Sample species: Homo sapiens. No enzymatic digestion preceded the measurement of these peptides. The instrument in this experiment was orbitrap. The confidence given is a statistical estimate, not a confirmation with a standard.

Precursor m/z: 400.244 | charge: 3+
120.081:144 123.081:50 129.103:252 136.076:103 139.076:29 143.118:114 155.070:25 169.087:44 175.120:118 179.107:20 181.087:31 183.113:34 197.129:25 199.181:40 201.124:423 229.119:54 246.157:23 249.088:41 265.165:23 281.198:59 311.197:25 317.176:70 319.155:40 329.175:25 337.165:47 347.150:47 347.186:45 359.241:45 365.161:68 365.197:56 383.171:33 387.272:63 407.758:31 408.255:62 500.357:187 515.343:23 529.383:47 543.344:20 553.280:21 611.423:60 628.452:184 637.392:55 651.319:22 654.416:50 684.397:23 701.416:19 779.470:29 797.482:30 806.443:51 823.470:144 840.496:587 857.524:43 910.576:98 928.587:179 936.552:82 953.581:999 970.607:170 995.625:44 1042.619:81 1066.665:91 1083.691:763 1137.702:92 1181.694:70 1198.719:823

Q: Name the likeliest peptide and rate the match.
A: DLLWRRIAR [99%]

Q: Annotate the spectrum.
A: [(1198.719, "precursor+"), (1083.691, "y8+"), (201.124, "a2+"), (970.607, "y7+"), (175.120, "y1+"), (1066.665, "y8-NH3+"), (936.552, "b7-NH3+"), (229.119, "b2+"), (654.416, "y5-NH3+"), (359.241, "y3+"), (857.524, "y6+"), (515.343, "y4+"), (246.157, "y2+")]